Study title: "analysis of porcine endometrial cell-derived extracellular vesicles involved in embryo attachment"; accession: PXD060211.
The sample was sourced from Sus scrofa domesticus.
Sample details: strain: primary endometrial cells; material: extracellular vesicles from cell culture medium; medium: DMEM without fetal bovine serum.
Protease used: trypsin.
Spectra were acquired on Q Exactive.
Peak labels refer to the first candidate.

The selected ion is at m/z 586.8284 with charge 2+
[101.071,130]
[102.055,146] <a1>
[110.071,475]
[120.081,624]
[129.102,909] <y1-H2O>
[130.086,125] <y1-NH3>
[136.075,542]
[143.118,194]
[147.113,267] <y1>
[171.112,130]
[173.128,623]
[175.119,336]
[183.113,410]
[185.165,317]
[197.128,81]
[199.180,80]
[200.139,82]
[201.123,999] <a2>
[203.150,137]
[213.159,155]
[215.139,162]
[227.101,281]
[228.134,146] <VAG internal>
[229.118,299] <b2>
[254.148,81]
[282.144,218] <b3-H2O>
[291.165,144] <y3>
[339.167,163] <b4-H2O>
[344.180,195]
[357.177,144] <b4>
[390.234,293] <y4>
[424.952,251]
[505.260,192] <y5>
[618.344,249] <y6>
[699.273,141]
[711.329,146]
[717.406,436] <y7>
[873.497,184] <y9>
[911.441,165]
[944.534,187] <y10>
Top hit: EVAGVVLDVGSK
Probability correct: 99%
Chemical formula: C51H89N13O18
Calculated mass: 1171.6449 Da
Precursor mass error: -2.2 ppm
Share of listed intensity explained: 47%
Measured neutral mass: 1171.642 Da